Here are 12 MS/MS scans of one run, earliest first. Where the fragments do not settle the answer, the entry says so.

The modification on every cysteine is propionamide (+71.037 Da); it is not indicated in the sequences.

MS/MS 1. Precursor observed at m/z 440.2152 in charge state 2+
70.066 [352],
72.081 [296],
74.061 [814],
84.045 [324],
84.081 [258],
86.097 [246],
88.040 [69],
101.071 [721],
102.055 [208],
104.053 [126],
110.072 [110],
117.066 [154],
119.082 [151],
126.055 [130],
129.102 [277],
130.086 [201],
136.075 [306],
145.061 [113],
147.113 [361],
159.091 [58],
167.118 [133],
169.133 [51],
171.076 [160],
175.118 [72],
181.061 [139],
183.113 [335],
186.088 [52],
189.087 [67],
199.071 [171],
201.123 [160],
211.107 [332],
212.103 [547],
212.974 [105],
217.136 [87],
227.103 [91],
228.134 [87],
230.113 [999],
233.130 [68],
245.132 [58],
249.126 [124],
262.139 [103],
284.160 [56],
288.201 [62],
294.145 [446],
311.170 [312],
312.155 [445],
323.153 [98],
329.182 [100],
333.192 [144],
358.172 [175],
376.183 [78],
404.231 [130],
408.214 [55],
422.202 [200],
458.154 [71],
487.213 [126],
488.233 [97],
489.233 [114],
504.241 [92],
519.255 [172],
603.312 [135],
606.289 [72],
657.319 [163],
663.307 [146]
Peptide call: M[Dioxidation]LVQNDK, 70%
Identified fragments: Q immonium 101.071, y1 147.113, Q-NH3 immonium 84.045, V immonium 72.081, y1-H2O 129.102, K-NH3 immonium 84.081, L/I immonium 86.097, y1-NH3 130.086, y3-H2O 358.172, y5 603.312, M immonium 104.053, b4-NH3 487.213, a2 249.126, y2 262.139, b4 504.241, b3 376.183, D immonium 88.040

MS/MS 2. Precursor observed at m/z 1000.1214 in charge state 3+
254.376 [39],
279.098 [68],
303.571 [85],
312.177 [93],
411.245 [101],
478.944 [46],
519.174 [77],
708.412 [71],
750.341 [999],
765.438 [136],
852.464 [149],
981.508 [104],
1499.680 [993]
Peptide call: TFGVNNTVYGIDAM[Oxidation]NPSSRDDFTEFGK, 55%
Identified fragments: y13++ 750.341, b14 1499.680

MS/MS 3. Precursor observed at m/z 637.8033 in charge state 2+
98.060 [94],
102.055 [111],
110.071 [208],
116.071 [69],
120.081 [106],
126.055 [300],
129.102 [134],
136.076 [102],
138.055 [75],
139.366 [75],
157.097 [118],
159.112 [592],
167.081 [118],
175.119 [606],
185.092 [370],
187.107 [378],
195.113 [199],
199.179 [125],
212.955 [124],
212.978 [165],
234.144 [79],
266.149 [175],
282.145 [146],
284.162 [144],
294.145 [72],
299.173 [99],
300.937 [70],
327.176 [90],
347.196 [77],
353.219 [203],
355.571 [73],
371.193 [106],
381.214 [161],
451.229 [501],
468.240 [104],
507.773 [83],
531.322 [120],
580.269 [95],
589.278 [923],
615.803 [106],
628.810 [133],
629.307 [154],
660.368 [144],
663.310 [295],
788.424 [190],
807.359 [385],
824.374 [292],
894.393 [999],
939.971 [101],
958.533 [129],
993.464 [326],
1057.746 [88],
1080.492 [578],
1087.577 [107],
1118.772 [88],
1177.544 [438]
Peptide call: PPSVSGSPDFER, 99%
Identified fragments: y8 894.393, y11++ 589.278, y1 175.119, SV-CO internal 159.112, y10 1080.492, y3 451.229, y11 1177.544, y7 807.359, SV internal 187.107, PS internal 185.092, y9 993.464, y5 663.310, b9 824.374, a4 353.219, b2 195.113, PSV-H2O internal 266.149, b4 381.214, b3 282.145, PSV internal 284.162, PS-H2O internal 167.081, PS-CO internal 157.097, E immonium 102.055, F immonium 120.081, PSVS internal 371.193, b5 468.240, y11-H2O++ 580.269

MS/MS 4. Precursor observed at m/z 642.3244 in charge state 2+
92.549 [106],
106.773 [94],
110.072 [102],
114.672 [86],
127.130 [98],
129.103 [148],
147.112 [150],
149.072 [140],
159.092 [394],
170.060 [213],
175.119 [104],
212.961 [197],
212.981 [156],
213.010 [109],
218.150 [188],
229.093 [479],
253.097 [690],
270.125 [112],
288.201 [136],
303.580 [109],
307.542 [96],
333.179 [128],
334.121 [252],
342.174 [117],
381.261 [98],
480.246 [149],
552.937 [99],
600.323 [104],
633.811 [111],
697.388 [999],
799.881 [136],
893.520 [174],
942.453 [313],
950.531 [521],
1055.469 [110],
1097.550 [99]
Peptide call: WM[Oxidation]GPVPPAVN[Deamidated]AK, 98%
Identified fragments: y7 697.388, y10 950.531, W immonium 159.092, b2 334.121, y2 218.150, y9 893.520, y1 147.112, PPAVN[Deamidated] internal 480.246, y1-H2O 129.103, y3 333.179, b2-CH4SO 270.125, parent-NH3++ 633.811, y11 1097.550

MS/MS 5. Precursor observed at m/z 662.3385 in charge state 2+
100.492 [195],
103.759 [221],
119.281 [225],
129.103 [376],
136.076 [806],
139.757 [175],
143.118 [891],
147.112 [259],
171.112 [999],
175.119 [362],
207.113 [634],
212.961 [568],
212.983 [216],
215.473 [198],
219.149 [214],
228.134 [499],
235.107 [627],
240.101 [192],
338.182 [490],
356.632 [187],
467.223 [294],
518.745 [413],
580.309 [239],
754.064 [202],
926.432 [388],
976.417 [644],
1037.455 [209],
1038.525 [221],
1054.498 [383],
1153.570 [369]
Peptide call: AVVQQW[Dioxidation]LEYR, 90%
Identified fragments: b2 171.112, a2 143.118, Y immonium 136.076, VQ internal 228.134, y2 338.182, y7-H2O++ 518.745, y6 926.432, y7 1054.498, y8 1153.570, y1 175.119, y3 467.223, y4 580.309, y7-NH3 1037.455

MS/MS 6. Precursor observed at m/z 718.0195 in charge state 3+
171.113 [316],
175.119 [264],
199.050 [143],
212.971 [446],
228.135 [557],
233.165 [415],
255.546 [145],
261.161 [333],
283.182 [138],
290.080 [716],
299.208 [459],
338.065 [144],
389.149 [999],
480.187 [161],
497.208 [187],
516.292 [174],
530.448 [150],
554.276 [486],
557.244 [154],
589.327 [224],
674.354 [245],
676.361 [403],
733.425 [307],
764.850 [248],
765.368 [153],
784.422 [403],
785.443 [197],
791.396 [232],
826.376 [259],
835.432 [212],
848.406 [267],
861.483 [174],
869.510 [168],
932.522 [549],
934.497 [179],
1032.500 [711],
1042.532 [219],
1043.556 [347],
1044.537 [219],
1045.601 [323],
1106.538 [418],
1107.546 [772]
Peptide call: FLYTVPNGNNPSGN[Deamidated]SLTAER, 90%
Identified fragments: y10 1032.500, a2 233.165, y6 676.361, b2 261.161, y8 848.406, y1 175.119, y15++ 764.850, y7 791.396, y5 589.327, b7 835.432, PNGNN internal 497.208

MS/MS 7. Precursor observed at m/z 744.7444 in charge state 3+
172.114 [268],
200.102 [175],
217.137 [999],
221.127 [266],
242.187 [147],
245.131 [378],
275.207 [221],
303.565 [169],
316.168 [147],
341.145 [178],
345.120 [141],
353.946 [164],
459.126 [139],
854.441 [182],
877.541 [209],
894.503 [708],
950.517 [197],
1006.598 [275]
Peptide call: MLAQPLKDNDVEVYNIIKK as its M+1 isotope, 90%
Identified fragments: a2 217.137, y15++ 894.503, b2 245.131, y8 1006.598, y2 275.207, y7 877.541, AQ internal 200.102, b3 316.168, LK internal 242.187

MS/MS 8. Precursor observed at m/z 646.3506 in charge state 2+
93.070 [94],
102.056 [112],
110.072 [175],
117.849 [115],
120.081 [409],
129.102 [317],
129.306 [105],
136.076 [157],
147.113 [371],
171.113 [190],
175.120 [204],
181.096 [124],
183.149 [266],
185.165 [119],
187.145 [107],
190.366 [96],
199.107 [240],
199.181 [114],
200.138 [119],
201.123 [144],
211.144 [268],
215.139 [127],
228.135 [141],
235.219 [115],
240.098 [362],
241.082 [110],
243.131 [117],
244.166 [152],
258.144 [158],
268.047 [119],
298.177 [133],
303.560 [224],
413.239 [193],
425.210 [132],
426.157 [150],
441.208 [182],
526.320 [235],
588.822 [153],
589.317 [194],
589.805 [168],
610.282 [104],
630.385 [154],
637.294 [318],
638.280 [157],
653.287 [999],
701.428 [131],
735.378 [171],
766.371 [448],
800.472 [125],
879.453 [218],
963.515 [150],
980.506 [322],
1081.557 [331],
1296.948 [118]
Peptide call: LPTTLLP[Oxidation]DSYR, 65%
Identified fragments: y5 653.287, y6 766.371, y9 1081.557, y8 980.506, b2 211.144, a2 183.149, b5 526.320, y7 879.453, y1 175.120, b4 413.239, y10++ 589.805, Y immonium 136.076, y3 425.210

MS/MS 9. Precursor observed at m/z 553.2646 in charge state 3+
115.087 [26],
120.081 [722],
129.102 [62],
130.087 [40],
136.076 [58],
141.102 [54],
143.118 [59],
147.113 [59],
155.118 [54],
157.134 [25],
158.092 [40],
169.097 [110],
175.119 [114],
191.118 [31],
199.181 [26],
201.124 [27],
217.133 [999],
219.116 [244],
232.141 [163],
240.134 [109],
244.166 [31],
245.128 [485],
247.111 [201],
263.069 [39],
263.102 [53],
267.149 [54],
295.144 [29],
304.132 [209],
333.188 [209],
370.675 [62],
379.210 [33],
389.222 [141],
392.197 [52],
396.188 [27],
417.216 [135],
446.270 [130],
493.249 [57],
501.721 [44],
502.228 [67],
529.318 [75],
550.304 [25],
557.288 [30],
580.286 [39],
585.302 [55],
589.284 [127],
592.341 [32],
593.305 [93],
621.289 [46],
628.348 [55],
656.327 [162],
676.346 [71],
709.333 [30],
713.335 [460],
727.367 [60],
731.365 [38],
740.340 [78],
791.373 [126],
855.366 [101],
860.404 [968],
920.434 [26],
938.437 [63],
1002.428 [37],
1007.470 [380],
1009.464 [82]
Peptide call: M[Oxidation]VGIPAAFDM[Dioxidation]MLTGR, 45%; alternatively M[Oxidation]VGIPAAFDMM[Dioxidation]LTGR, 45%
Identified fragments (best match): F immonium 120.081, a2 219.116, b3 304.132, y3 333.188, b2 247.111, y2 232.141, a4 389.222, b4 417.216, y4 446.270, y1 175.119, b3-CH4SO 240.134, y7 855.366, y6 740.340, PAAFD internal 502.228, y6++ 370.675, b6 585.302, y11++ 621.289, y8++ 501.721, y1-NH3 158.092, y8 1002.428, b7-CH4SO 592.341

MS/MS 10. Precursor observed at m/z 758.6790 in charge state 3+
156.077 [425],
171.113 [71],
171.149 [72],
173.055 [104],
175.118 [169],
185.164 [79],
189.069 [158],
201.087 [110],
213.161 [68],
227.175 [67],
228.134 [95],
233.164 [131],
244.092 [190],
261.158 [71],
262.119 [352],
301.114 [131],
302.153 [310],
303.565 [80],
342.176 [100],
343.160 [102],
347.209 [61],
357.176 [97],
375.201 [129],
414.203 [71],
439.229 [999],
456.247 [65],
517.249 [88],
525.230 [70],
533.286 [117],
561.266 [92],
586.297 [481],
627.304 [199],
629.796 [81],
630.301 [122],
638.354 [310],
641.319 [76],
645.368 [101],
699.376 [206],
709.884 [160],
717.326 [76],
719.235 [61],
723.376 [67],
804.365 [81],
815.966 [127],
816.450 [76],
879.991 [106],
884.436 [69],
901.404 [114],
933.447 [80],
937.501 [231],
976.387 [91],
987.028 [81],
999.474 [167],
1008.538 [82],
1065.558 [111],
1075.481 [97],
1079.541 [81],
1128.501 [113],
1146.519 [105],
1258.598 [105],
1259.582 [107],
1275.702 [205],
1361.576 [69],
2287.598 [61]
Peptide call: GGFLGEDQGDVAEDGQLFPSVH, 99%
Identified fragments: y4 439.229, y5 586.297, y1 156.077, b3 262.119, y6 699.376, y9 999.474, DQG internal 301.114, b4 375.201, b12-H2O 1128.501, b12 1146.519, GDVA internal 343.160, y3 342.176, b11 1075.481, b6 561.266, b10 976.387, b8 804.365, y12-NH3++ 641.319, a4 347.209

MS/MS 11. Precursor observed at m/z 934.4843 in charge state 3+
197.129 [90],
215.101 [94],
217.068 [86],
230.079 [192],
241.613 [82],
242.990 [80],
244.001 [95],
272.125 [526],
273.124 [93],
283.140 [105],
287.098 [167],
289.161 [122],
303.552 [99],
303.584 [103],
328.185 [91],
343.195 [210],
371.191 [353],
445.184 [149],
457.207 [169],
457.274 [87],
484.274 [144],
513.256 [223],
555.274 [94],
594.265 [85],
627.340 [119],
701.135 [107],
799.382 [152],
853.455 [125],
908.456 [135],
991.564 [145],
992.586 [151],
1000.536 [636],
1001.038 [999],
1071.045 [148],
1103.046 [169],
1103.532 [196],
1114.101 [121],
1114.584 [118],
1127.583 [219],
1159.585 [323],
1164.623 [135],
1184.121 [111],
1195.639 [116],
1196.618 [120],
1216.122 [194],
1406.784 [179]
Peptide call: GVDVIIEM[Oxidation]LANVNLSNDLNLLSHGGR and a sodium ion in place of a proton (+21.982 Da), position not fixed by the fragments, 40%
Identified fragments: b3 272.125, b4 371.191, y21++ 1159.585, y5 513.256, y21-CH4SO++ 1127.583, a4 343.195, y22++ 1216.122, y20++ 1103.046, y20-CH4SO++ 1071.045, b5 484.274, y17++ 908.456, y8 853.455, y3 289.161, y22-CH4SO++ 1184.121, DVI internal 328.185

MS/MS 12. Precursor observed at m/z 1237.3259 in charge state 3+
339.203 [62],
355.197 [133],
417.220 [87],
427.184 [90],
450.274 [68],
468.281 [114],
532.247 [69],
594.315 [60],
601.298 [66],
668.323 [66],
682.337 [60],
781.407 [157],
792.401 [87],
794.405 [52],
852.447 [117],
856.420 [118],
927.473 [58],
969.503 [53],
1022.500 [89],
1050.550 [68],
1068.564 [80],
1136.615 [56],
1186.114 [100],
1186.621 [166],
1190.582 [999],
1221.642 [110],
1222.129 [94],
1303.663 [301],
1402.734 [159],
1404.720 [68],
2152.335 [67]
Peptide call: ATVTIPEAEQLIAPGTPIQFDIVLPATEFLDQNR as its M+2 isotope, 85%
Identified fragments: y10 1190.582, y11 1303.663, y21++ iso1 1186.621, y12 1402.734, b4-H2O 355.197, b5-H2O 468.281, y22++ 1221.642, y21++ 1186.114, PEAE internal 427.184, y8 1022.500, y3 417.220, y6 792.401, y4 532.247, PEAEQL internal 668.323, PIQFD internal 601.298, PIQ internal 339.203

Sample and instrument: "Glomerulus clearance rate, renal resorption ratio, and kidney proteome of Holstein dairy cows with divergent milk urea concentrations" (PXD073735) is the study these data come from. Origin (species): Bos taurus. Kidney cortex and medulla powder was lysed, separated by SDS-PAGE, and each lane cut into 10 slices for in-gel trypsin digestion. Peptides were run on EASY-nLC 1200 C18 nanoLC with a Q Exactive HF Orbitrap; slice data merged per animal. Sample details: strain: German Holstein; material: kidney cortex and medulla; medium: total mixed ration, 15% crude protein. Protein digestion was performed with trypsin. Instrument = Q Exactive HF.